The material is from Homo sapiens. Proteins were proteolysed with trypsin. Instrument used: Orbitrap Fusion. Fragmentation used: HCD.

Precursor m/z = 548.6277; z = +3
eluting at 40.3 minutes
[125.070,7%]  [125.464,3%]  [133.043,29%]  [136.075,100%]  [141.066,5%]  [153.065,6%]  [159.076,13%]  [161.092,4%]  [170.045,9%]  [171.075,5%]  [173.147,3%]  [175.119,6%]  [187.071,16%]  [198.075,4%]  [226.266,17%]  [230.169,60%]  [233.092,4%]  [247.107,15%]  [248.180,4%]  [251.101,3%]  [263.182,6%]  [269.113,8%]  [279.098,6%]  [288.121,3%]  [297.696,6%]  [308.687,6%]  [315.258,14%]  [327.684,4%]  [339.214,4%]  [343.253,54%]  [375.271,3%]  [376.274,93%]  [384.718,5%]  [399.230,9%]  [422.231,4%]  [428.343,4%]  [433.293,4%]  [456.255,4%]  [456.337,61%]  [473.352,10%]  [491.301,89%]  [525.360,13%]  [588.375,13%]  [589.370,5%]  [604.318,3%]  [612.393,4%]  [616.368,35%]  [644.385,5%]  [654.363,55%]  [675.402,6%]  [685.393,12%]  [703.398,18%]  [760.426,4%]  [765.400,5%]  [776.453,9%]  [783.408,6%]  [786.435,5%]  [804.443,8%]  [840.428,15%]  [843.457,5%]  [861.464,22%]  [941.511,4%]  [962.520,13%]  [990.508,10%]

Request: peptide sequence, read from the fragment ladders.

Precursor (3+) at m/z 548.6277: neutral mass 1642.861 Da.

The y ladder begins at 19.018 (water plus a proton) and is read from the C-terminus:
y1 376.274: +357.256 = K(+229.16)
y2 491.301: +115.027 = D
y3 654.363: +163.062 = Y
y4 783.408: +129.045 = E
y5 840.428: +57.020 = G
From the end of the y ladder to the whole peptide (MH+): 803.44 = a gap (residues unknown)

Stepping through the b ions from the N-terminus, beginning from a proton (1.007):
b1 343.253: +342.246 = L/I with the terminal +229.16
b2 456.337: +113.084 = L/I
b3 616.368: +160.031 = C(+57.02)
b4 703.398: +87.030 = S
b5 804.443: +101.045 = T
b6 861.464: +57.021 = G
b7 990.508: +129.044 = E
From the end of the b ladder to the whole peptide (MH+, less water): 635.35 = a gap (residues unknown)

Peptide match [+229.1629]-LLC[+57.0215]STGEYDK[+229.1629]; calc. mass 1642.864 Da. Caveat: nothing in these steps tells L from I.

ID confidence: firm
Matched peaks: 376.274: y_1 +K[+229.1629]; 491.301: y_2 +D; 654.363: y_3 +Y; 327.684: y_3++; 783.408: y_4 +E; 840.428: y_5 +G; 343.253: b_1 +[+229.1629]-L; 456.337: b_2 +L; 616.368: b_3 +C[+57.0215]; 703.398: b_4 +S; 804.443: b_5 +T; 861.464: b_6 +G; 990.508: b_7 +E; 765.400: y_4-H2O; 685.393: b_4-H2O; 786.435: b_5-H2O; 843.457: b_6-H2O; 315.258: a_1; 428.343: a_2; 588.375: a_3; 675.402: a_4; 776.453: a_5; 962.520: a_7; 141.066: TG-H2O internal; 159.076: TG internal; 187.071: GE internal; 251.101: YD-CO internal; 279.098: YD internal; 133.043: Imm-C(cam); 136.075: Imm-Y; 230.169: intact tag